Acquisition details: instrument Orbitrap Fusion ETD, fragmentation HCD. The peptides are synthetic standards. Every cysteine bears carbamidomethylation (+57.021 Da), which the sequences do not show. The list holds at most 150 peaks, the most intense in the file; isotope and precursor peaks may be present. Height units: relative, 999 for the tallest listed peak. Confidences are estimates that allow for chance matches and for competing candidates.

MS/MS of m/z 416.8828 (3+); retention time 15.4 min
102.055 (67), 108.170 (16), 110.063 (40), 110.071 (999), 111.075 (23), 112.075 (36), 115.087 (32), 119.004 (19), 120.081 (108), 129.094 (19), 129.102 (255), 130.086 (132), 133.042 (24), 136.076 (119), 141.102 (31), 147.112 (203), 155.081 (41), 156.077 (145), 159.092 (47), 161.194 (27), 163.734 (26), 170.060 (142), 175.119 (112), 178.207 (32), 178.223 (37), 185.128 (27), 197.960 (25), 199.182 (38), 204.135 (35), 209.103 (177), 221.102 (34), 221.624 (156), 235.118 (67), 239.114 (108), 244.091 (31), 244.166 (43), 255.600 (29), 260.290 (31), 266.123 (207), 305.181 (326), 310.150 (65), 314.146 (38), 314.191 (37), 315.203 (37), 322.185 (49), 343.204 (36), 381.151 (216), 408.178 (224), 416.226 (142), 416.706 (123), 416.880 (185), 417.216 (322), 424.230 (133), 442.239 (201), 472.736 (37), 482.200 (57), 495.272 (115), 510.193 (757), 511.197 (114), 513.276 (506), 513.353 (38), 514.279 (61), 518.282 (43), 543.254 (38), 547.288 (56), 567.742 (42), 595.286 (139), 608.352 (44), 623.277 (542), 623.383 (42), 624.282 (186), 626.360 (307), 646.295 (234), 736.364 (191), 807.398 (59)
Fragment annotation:
102.055  imm. E
110.071  imm. H
111.075  imm. H M+1
129.102  y(1)-H2O
130.086  y(1)-NH3
147.112  y(1)
185.128  int. LA
204.135  y(2)
209.103  int. AH
221.102  int. HT-H2O
221.624  y(4)²⁺
239.114  int. HT
244.091  int. QD
255.600  b(4)²⁺
266.123  b(2)
305.181  y(3)
310.150  int. AHT
322.185  int. LAH
381.151  b(3)
416.880  precursor³⁺
424.230  y(4)-H2O
442.239  y(4)
472.736  b(8)²⁺
482.200  a(4)
510.193  b(4)
511.197  b(4) M+1
513.276  y(5)
514.279  y(5) M+1
543.254  b(10)-NH3²⁺
547.288  y(10)-H2O²⁺
595.286  a(5)
608.352  y(6)-H2O
623.277  b(5)
624.282  b(5) M+1
626.360  y(6)
736.364  b(6)
807.398  b(7)
Ranked matches:
1) HQDELLAHTGK: near certain
PTMs: none; Chemical formula: C53H85N17O18; Theoretical neutral mass: 1247.6258 Da; Cleavages seen: 9 of 10; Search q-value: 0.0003; Observed mass: 1247.627 Da; Stretches of unproven order: H1-Q2